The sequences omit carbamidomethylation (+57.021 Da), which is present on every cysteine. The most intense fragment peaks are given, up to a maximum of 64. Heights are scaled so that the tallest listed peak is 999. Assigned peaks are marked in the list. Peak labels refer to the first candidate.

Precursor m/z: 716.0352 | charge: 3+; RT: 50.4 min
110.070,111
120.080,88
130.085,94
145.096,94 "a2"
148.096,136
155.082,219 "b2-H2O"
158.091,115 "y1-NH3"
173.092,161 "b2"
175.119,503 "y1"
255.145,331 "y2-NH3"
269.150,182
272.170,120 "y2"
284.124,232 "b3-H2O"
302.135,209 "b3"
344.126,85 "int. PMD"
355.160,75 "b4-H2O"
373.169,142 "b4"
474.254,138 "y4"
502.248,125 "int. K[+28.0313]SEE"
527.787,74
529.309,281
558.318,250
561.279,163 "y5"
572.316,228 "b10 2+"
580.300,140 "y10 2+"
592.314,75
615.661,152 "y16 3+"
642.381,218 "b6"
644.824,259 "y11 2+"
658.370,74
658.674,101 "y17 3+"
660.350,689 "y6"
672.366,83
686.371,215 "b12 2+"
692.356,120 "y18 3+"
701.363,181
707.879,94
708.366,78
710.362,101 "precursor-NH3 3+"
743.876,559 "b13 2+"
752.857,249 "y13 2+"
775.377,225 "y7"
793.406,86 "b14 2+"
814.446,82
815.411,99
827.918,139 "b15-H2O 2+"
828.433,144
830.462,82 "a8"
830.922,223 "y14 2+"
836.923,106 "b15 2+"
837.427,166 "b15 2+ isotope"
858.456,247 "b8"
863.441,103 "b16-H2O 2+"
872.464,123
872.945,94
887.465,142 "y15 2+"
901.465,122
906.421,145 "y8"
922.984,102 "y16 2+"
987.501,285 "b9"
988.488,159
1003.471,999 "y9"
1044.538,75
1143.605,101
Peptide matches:
1. ATEALK[+28.0313]SEEK[+28.0313]PMDVSAMPR (0.90)
Formula: C91H156N24O31S2 | Source protein: Centrosomal protein of 170 kDa (Cep170, Q6A065) | Location: 153-171 | Species: Mus musculus | Observed mass: 2145.084 Da

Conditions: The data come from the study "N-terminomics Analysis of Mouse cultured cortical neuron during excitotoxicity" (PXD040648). The origin of the sample is Mus musculus. Conditions of this sample: strain: C57BL/6; material: primary cortical neurons (embryonic, 7 days in vitro); medium: neurobasal medium with B27; extract: N-terminal peptide enrichment (TAILS); fraction: fraction 2. Enzymatic digestion was performed using trypsin. Fragmentation by HCD; spectra measured on LTQ Orbitrap.